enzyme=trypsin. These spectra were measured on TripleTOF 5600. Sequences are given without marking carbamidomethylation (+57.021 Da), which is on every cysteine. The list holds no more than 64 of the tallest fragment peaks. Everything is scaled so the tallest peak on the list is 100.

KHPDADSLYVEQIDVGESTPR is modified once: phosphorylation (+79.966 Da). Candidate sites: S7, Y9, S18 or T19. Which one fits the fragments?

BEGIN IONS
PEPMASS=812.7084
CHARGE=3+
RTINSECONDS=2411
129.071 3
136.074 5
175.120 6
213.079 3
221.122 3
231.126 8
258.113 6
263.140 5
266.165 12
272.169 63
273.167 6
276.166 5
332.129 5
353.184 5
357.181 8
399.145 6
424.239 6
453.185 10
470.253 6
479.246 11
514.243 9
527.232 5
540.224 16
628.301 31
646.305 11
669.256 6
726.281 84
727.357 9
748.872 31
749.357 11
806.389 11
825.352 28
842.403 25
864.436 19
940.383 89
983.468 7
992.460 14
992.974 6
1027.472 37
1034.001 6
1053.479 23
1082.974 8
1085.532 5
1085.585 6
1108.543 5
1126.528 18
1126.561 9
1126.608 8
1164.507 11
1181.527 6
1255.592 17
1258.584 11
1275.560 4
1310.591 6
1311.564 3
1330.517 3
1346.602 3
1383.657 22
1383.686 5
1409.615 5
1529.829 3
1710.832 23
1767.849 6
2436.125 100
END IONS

Answer: T19 (KHPDADSLYVEQIDVGEST[+79.9663]PR). Agreement with y3 at 453.185 and b18++ at 992.460 is found for T19 but not for S18. T19 accounts for y6 at 726.281, y8 at 940.383 and b9 at 1027.472, which Y9 cannot do. The observation of y6 at 726.281, y8 at 940.383 and b9 at 1027.472 is consistent with T19 and inconsistent with S7.

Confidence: fairly high
Identified fragments:
175.120 y1
272.169 y2
453.185 y3
540.224 y4
669.256 y5
726.281 y6
825.352 y7
940.383 y8
1053.479 y9
527.232 y9++
1181.527 y10
1409.615 y12
266.165 b2
864.436 b8
1027.472 b9
514.243 b9++
1126.561 b10
1255.592 b11
628.301 b11++
1383.657 b12
748.872 b13++
806.389 b14++
1710.832 b15
1767.849 b16
992.460 b18++
1082.974 b19++
842.403 y8-H3PO4
1164.507 y10-NH3
646.305 b6-H2O
1108.543 b10-H2O
983.468 b18-H2O++
1034.001 b19-H3PO4++
263.140 internal YV
136.074 Imm-Y